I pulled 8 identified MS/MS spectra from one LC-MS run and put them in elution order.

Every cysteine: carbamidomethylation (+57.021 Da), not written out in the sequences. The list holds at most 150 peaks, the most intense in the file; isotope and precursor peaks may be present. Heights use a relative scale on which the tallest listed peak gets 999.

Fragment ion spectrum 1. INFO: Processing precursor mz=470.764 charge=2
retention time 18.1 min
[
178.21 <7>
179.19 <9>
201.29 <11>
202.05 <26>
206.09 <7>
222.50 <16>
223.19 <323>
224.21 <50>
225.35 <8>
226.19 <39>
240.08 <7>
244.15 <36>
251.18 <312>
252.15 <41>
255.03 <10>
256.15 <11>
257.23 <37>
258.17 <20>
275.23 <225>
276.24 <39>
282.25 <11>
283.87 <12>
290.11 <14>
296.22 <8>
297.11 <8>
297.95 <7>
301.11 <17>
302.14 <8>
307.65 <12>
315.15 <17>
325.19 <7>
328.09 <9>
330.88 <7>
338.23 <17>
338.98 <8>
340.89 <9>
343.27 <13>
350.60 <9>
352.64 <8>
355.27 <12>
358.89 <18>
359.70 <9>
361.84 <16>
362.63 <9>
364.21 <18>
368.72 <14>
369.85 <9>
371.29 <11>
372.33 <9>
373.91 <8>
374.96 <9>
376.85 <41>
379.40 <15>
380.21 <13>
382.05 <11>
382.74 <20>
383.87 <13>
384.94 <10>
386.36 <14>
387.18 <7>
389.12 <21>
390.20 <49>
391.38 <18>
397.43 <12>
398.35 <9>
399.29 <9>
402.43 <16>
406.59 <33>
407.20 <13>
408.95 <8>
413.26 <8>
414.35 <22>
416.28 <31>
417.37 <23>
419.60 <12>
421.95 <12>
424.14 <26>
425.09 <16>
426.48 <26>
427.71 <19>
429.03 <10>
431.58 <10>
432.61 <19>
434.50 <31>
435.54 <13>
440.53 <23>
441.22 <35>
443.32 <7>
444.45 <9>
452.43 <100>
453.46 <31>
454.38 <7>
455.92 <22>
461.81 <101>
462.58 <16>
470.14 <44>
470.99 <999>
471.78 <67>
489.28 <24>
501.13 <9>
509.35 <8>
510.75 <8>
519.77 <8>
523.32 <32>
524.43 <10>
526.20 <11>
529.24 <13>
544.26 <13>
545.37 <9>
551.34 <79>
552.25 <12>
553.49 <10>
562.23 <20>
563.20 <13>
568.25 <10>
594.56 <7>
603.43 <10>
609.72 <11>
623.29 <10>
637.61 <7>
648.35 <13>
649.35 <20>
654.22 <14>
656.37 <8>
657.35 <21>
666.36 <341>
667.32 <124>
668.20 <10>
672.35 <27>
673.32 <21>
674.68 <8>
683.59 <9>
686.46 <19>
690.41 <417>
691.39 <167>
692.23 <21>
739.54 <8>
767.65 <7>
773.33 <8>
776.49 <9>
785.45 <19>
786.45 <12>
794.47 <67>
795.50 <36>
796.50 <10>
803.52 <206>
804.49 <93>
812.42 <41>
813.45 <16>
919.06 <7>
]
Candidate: HISNVDKK
Posterior probability: 0.99
Modified residues: none; Backbone bonds with an ion: 6 of 7; Neutral mass: 939.513 Da; Residues the ladder does not order: N4-V5
Assigned peaks: 223.19 is a2, 251.18 is b2, 257.23 is y2-H2O, 275.23 is y2, 338.23 is b3, 390.20 is y3, 391.38 is y3 M+1, 461.81 is p-H2O++, 551.34 is b5, 552.25 is b5 M+1, 603.43 is y5, 648.35 is b6-H2O, 649.35 is b6-NH3, 666.36 is b6, 667.32 is b6 M+1, 690.41 is y6, 691.39 is y6 M+1, 785.45 is y7-H2O, 786.45 is y7-H2O M+1, 794.47 is b7, 795.50 is b7 M+1, 803.52 is y7, 804.49 is y7 M+1

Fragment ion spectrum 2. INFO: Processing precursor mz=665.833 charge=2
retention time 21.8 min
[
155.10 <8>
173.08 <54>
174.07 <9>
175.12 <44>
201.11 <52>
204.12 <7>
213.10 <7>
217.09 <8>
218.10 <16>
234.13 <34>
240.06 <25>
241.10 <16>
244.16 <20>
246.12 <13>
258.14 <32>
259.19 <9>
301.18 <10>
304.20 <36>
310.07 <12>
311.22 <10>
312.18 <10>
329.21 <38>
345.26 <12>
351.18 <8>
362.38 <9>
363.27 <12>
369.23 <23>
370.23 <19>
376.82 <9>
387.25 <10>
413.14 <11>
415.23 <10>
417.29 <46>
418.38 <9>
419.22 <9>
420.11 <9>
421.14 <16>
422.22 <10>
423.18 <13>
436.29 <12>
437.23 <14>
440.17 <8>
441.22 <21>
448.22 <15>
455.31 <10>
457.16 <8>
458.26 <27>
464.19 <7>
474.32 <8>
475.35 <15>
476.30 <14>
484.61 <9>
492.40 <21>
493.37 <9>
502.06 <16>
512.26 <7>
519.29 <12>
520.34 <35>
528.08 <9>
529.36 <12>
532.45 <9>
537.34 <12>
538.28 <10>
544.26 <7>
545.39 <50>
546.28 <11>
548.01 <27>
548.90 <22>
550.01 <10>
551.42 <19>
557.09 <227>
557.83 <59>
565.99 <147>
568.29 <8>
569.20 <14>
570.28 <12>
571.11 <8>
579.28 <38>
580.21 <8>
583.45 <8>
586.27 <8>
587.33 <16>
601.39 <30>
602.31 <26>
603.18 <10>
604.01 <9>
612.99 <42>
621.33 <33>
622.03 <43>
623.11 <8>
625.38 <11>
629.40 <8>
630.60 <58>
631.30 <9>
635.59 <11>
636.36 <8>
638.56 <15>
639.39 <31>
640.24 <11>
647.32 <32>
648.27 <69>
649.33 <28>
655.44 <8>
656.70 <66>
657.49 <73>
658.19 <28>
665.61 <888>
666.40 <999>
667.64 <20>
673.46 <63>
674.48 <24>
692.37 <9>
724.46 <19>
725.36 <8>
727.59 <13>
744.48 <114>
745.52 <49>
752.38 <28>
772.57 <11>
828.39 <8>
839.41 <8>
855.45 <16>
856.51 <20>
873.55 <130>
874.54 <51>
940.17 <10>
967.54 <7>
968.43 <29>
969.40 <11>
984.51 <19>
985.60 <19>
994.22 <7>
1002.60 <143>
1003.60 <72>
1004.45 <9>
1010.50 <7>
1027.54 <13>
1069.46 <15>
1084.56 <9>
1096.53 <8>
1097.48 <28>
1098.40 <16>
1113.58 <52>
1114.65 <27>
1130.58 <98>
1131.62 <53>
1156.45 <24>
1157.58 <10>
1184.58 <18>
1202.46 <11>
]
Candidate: AEQEEAQKIER
Posterior probability: 0.99
Modified residues: none; Backbone bonds with an ion: 10 of 10; Neutral mass: 1329.651 Da; Residues the ladder does not order: none
Assigned peaks: 173.08 is a2, 175.12 is y1, 201.11 is b2, 301.18 is a3, 304.20 is y2, 312.18 is b3-NH3, 329.21 is b3, 417.29 is y3, 418.38 is y3 M+1, 440.17 is b4-H2O, 441.22 is b4-NH3, 458.26 is b4, 545.39 is y4, 546.28 is y4 M+1, 565.99 is y9++, 587.33 is b5, 630.60 is y10++, 655.44 is y5-H2O, 658.19 is b6, 673.46 is y5, 674.48 is y5 M+1, 744.48 is y6, 745.52 is y6 M+1, 856.51 is y7-NH3, 873.55 is y7, 874.54 is y7 M+1, 984.51 is y8-H2O, 1002.60 is y8, 1003.60 is y8 M+1, 1010.50 is b9-NH3, 1027.54 is b9, 1113.58 is y9-NH3, 1114.65 is y9-NH3 M+1, 1130.58 is y9, 1131.62 is y9 M+1, 1156.45 is b10, 1157.58 is b10 M+1

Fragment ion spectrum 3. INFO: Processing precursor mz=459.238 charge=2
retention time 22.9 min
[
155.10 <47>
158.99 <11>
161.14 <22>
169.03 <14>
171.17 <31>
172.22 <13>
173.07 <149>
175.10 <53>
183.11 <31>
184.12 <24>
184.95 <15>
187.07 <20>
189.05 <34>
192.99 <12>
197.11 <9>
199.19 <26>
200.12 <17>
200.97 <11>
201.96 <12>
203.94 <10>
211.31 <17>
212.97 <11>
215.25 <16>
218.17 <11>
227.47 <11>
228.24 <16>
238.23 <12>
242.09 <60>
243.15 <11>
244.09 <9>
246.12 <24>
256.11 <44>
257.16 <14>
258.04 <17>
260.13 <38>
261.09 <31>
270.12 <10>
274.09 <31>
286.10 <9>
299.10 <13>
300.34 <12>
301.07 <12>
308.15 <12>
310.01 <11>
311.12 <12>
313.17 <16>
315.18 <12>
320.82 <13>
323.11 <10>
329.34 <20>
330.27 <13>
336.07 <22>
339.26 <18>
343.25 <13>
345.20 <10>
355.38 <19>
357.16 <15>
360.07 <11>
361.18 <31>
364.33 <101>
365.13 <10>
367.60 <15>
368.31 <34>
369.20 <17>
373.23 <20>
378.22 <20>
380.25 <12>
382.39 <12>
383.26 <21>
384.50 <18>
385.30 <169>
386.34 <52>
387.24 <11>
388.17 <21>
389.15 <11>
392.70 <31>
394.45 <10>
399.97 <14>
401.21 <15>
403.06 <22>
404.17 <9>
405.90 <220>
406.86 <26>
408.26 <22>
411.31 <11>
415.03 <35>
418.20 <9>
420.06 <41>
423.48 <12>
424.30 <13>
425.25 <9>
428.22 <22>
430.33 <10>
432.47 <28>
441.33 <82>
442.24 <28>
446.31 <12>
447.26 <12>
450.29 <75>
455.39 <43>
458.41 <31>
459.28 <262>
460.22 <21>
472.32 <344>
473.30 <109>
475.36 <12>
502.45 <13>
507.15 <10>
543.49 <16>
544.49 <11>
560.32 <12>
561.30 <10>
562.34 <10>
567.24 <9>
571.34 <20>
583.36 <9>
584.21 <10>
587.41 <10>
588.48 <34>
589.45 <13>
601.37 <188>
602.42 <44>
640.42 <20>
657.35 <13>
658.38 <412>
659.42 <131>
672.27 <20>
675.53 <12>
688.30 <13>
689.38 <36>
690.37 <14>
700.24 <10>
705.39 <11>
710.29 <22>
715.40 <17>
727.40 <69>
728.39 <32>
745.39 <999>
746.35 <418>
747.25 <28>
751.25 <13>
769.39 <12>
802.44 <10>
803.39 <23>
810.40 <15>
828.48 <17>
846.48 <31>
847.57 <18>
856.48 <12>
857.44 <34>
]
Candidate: ATSGESPIR
Posterior probability: 0.99
Modified residues: none; Backbone bonds with an ion: 7 of 8; Neutral mass: 916.461 Da; Residues the ladder does not order: P7-I8
Assigned peaks: 155.10 is b2-H2O, 173.07 is b2, 175.10 is y1, 242.09 is b3-H2O, 260.13 is b3, 364.33 is y7-H2O++, 368.31 is y3-NH3, 385.30 is y3, 386.34 is y3 M+1, 428.22 is b5-H2O, 472.32 is y4, 473.30 is y4 M+1, 601.37 is y5, 602.42 is y5 M+1, 658.38 is y6, 659.42 is y6 M+1, 727.40 is y7-H2O, 745.39 is y7, 746.35 is y7 M+1, 846.48 is y8, 847.57 is y8 M+1

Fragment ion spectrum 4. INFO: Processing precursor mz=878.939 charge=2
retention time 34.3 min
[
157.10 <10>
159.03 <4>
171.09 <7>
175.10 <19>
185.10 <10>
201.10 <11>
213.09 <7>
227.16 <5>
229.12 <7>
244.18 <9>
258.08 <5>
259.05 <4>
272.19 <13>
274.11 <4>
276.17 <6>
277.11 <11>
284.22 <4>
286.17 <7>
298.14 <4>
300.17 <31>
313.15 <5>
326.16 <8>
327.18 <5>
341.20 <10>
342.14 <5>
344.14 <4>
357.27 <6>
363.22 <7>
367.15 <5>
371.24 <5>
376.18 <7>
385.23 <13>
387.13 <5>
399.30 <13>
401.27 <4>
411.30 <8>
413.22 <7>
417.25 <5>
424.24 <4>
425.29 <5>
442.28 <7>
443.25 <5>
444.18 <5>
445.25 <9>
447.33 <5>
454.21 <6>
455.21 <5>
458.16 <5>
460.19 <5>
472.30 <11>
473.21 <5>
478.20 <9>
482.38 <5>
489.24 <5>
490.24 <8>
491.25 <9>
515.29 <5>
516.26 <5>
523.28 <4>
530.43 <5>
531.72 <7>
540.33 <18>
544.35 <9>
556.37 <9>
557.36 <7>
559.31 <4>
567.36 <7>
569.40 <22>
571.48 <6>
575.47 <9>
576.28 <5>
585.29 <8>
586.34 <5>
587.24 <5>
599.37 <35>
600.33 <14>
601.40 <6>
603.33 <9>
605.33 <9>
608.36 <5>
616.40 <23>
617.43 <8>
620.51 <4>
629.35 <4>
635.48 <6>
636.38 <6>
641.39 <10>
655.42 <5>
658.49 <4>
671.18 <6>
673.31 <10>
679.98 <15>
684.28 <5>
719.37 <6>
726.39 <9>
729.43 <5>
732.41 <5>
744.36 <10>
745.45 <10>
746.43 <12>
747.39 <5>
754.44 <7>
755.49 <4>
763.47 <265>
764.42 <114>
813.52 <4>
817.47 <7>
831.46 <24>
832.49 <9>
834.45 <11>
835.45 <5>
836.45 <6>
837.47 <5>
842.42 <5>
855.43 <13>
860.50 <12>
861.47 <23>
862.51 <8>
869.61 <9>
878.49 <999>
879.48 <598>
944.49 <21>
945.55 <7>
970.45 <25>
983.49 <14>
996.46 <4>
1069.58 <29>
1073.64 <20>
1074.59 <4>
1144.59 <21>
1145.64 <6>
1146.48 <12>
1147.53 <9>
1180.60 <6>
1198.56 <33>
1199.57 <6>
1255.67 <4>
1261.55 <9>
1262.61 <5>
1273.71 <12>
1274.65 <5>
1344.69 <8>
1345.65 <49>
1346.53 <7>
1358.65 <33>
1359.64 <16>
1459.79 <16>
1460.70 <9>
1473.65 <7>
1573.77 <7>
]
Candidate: ALLDAEAELSAETGNPR
Posterior probability: 0.90
Modified residues: none; Backbone bonds with an ion: 13 of 16; Neutral mass: 1755.863 Da; Residues the ladder does not order: A1-L2, T13-N15
Assigned peaks: 175.10 is y1, 185.10 is b2, 272.19 is y2, 385.23 is a4, 413.22 is b4, 425.29 is y4-H2O, 544.35 is y5, 585.29 is a6, 673.31 is y6, 726.39 is y7-H2O, 744.36 is y7, 831.46 is y8, 832.49 is y8 M+1, 944.49 is y9, 945.55 is y9 M+1, 1073.64 is y10, 1074.59 is y10 M+1, 1144.59 is y11, 1145.64 is y11 M+1, 1273.71 is y12, 1274.65 is y12 M+1, 1344.69 is y13, 1459.79 is y14, 1460.70 is y14 M+1

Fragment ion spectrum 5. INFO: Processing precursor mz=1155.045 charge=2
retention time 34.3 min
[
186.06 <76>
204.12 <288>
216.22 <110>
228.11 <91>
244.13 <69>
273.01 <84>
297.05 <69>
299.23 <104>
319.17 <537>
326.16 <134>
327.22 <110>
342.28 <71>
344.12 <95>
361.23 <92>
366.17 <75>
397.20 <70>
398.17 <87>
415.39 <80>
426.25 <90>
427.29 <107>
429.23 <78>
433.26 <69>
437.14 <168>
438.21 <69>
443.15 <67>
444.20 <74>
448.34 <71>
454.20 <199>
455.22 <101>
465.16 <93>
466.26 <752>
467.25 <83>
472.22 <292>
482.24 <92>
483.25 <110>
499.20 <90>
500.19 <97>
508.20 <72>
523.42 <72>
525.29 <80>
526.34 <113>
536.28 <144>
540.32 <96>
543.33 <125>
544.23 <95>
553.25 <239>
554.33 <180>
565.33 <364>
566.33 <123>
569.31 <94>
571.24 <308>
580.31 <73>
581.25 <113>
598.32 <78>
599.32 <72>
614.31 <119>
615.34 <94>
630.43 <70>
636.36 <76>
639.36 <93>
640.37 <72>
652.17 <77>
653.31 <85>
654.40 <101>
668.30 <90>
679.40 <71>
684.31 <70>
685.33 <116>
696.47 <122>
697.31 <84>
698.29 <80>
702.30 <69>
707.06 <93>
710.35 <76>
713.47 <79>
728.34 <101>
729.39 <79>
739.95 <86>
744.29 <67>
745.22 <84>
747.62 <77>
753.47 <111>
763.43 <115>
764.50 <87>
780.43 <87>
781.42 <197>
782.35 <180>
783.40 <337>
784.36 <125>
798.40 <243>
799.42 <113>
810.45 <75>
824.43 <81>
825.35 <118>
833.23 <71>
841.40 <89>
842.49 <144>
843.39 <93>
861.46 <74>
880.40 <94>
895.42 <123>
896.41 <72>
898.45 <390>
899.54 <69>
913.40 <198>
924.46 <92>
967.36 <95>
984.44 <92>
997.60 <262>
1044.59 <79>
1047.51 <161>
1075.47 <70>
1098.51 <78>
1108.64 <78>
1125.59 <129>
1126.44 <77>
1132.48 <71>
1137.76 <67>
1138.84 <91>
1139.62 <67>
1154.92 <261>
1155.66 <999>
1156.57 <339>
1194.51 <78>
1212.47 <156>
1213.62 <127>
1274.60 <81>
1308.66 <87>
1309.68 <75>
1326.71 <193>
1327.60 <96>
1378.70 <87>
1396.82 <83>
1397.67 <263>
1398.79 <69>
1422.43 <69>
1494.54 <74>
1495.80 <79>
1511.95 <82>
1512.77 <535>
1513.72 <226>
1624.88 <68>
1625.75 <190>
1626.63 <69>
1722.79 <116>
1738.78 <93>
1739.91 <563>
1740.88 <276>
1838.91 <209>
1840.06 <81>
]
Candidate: AGAGSQVNLDANSQVDSMVFNGK
Posterior probability: 0.90
Modified residues: none; Backbone bonds with an ion: 11 of 22; Neutral mass: 2308.075 Da; Residues the ladder does not order: A1-S5, S13-D16, S17-V19, F20-N21, G22-K23
Assigned peaks: 186.06 is y2-H2O, 204.12 is y2, 326.16 is b5-H2O, 344.12 is b5, 444.20 is a6, 454.20 is b6-H2O, 465.16 is y4, 472.22 is b6, 543.33 is a7, 553.25 is b7-H2O, 571.24 is b7, 668.30 is b8-NH3, 685.33 is b8, 780.43 is b9-H2O, 781.42 is b9-NH3, 782.35 is y7, 798.40 is b9, 799.42 is b9 M+1, 880.40 is y8-NH3, 895.42 is b10-H2O, 913.40 is b10, 984.44 is b11, 1098.51 is b12, 1194.51 is y11-NH3, 1624.88 is y15, 1738.78 is y16

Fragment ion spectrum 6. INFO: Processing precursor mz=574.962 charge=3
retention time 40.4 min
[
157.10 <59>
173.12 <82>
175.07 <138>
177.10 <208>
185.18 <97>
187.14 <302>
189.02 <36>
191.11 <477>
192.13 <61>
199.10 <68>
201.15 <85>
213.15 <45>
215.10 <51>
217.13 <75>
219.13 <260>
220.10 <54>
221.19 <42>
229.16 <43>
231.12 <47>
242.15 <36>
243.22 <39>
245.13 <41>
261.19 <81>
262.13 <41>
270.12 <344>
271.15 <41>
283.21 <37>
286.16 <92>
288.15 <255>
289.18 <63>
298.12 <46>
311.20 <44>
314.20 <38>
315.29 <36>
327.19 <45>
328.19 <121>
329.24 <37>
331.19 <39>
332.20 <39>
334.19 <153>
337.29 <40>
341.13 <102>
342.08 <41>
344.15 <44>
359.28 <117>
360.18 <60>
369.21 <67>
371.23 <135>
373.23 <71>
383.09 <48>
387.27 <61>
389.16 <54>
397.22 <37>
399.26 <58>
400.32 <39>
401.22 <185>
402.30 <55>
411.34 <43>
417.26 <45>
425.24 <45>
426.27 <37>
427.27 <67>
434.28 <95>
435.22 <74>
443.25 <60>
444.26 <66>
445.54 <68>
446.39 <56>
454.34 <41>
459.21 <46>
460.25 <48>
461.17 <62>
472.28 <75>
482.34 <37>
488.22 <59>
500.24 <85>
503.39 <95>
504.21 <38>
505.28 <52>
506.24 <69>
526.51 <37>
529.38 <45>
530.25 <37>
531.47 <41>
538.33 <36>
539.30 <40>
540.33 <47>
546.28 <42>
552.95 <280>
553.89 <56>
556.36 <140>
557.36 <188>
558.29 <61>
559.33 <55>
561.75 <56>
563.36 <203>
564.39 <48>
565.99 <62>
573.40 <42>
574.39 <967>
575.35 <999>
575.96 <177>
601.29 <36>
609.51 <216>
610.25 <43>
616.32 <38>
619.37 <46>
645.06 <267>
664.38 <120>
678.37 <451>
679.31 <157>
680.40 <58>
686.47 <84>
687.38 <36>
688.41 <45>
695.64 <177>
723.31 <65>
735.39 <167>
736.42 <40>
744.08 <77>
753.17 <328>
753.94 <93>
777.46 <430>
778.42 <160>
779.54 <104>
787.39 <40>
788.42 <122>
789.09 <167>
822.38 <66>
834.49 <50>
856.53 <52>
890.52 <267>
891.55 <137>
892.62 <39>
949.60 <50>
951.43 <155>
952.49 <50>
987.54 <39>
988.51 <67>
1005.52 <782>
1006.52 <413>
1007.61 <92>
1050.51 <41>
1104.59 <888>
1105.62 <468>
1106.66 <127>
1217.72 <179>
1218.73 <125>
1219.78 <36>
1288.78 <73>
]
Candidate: FADTAIVDLVDEMKR
Posterior probability: 0.99
Modified residues: none; Backbone bonds with an ion: 13 of 14; Neutral mass: 1721.864 Da; Residues the ladder does not order: M13-K14
Assigned peaks: 157.10 is y1-H2O, 175.07 is y1, 191.11 is a2, 201.15 is b2-H2O, 219.13 is b2, 334.19 is b3, 434.28 is y3, 488.22 is b5-H2O, 503.39 is y8++, 506.24 is b5, 546.28 is y4-NH3, 552.95 is y9++, 563.36 is y4, 564.39 is y4 M+1, 601.29 is b6-H2O, 609.51 is y10++, 619.37 is b6, 645.06 is y11++, 678.37 is y5, 679.31 is y5 M+1, 686.47 is y12-H2O++, 695.64 is y12++, 744.08 is y13-H2O++, 753.17 is y13++, 777.46 is y6, 778.42 is y6 M+1, 788.42 is y14++, 890.52 is y7, 891.55 is y7 M+1, 1005.52 is y8, 1006.52 is y8 M+1, 1104.59 is y9, 1105.62 is y9 M+1, 1217.72 is y10, 1218.73 is y10 M+1, 1288.78 is y11

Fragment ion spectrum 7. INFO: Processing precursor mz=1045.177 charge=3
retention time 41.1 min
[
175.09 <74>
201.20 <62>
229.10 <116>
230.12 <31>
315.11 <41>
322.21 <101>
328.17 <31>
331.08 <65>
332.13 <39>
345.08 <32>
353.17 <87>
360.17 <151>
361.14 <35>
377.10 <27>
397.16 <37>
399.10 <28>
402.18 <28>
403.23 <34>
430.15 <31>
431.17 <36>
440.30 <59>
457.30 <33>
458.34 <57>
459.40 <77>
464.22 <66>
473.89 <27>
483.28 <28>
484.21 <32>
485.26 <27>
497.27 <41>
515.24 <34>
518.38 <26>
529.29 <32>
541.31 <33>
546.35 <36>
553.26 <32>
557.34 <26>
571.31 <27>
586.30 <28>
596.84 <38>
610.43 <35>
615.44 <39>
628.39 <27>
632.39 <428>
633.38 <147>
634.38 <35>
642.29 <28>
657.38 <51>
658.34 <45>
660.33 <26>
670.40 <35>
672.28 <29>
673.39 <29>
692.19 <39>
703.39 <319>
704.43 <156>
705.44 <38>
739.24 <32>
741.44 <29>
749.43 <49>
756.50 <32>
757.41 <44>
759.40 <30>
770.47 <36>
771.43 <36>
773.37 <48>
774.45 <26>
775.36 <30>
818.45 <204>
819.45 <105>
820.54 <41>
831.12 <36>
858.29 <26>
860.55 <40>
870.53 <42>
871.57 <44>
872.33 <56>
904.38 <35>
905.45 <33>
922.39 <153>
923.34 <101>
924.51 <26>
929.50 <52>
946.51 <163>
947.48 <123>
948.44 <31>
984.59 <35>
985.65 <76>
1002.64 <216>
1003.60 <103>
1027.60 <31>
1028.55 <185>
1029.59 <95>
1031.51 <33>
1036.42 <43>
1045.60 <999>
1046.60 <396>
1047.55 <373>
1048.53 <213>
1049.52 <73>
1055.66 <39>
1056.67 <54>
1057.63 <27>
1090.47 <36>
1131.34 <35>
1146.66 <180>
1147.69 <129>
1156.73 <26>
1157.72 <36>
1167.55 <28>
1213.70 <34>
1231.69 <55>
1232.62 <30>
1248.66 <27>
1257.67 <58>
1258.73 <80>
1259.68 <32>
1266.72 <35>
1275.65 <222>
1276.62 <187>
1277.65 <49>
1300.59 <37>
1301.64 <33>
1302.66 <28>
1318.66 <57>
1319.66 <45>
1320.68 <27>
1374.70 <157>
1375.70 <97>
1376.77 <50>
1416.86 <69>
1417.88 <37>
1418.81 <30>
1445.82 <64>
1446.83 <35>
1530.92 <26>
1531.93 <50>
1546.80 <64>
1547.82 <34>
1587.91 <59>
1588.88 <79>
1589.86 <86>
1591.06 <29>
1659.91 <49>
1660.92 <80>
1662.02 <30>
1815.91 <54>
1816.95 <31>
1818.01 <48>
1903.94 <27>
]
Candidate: DIMVSDNM[Oxidation]PVLSPTATAVEVTQDAPNVFR
Posterior probability: 0.99
Modified residues: oxidation on M8; Backbone bonds with an ion: 19 of 28; Neutral mass: 3132.509 Da; Residues the ladder does not order: D1-I2, V4-S5, D6-N7, P9-L11, P13-A15, P25-V27
Assigned peaks: 175.09 is y1, 201.20 is a2, 229.10 is b2, 322.21 is y2, 360.17 is b3, 361.14 is b3 M+1, 403.23 is y3-H2O, 473.89 is y8++, 546.35 is b5, 632.39 is y5, 633.38 is y5 M+1, 703.39 is y6, 704.43 is y6 M+1, 757.41 is b7-H2O, 775.36 is b7, 818.45 is y7, 819.45 is y7 M+1, 871.57 is b17-H2O++, 904.38 is b8-H2O, 922.39 is b8, 923.34 is b8 M+1, 929.50 is y8-NH3, 946.51 is y8, 947.48 is y8 M+1, 985.65 is b19-H2O++, 1047.55 is y9, 1048.53 is y9 M+1, 1090.47 is a10, 1146.66 is y10, 1147.69 is y10 M+1, 1231.69 is b11, 1232.62 is b11 M+1, 1257.67 is y11-H2O, 1275.65 is y11, 1276.62 is y11 M+1, 1318.66 is b12, 1319.66 is b12 M+1, 1374.70 is y12, 1375.70 is y12 M+1, 1445.82 is y13, 1446.83 is y13 M+1, 1546.80 is y14, 1547.82 is y14 M+1, 1587.91 is b15, 1815.91 is y17, 1816.95 is y17 M+1

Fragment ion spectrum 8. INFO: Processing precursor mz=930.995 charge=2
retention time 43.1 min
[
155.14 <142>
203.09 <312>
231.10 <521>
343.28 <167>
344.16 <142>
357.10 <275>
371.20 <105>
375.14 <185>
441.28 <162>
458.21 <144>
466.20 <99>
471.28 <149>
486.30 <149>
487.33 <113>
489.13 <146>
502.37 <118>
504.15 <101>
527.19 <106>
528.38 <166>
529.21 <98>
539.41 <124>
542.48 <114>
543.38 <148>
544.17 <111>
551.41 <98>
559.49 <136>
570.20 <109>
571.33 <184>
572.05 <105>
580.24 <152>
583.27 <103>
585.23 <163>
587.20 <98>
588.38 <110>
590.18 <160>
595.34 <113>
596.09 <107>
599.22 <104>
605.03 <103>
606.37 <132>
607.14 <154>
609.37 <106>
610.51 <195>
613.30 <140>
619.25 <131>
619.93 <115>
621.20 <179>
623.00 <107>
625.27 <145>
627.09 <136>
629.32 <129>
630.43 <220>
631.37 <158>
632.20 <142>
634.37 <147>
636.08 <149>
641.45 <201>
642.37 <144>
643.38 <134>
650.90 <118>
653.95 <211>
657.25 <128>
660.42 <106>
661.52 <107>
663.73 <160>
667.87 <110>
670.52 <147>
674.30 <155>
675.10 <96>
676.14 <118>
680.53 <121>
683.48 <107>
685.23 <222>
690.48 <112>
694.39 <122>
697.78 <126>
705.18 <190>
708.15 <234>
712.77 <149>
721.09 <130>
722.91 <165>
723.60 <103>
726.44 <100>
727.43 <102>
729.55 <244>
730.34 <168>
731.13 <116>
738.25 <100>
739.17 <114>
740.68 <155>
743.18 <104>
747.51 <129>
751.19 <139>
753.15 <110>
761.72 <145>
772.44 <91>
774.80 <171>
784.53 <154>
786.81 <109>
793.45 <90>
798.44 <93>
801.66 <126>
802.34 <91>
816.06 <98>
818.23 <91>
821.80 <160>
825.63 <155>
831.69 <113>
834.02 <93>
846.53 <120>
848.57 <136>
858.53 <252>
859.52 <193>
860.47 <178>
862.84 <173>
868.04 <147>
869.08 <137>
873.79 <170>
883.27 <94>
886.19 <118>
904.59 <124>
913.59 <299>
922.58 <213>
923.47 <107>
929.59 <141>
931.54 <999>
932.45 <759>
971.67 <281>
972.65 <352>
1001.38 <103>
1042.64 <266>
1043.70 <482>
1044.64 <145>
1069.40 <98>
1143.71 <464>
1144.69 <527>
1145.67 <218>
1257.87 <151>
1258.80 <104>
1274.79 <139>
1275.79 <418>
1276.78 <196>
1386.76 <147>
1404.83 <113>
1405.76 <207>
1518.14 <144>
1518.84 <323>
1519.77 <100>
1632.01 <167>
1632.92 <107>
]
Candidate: VMLNEMTALEVQELLK
Posterior probability: 0.99
Modified residues: none; Backbone bonds with an ion: 10 of 15; Neutral mass: 1859.975 Da; Residues the ladder does not order: V1-M2, L3-N4, E13-K16
Assigned peaks: 203.09 is a2, 231.10 is b2, 441.28 is b4-NH3, 458.21 is b4, 486.30 is y8++, 502.37 is y4, 570.20 is b5-NH3, 587.20 is b5, 630.43 is y5, 729.55 is y6, 802.34 is b7-NH3, 816.06 is y14++, 858.53 is y7, 971.67 is y8, 1042.64 is y9, 1143.71 is y10, 1274.79 is y11, 1386.76 is y12-NH3

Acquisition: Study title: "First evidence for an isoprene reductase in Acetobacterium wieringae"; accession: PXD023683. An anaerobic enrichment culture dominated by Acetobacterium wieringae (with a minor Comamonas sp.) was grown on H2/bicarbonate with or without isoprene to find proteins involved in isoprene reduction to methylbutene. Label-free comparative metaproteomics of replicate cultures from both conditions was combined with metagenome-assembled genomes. Conditions of this sample: organism: enrichment culture (Acetobacterium wieringae and Comamonas sp.); material: cells; medium: H2/bicarbonate minimal medium; treatment: isoprene; time: 10 days. The proteins were cleaved with trypsin. MS instrument: Orbitrap Fusion Lumos | fragmentation: HCD. Fragment m/z values are accurate only to about 0.5.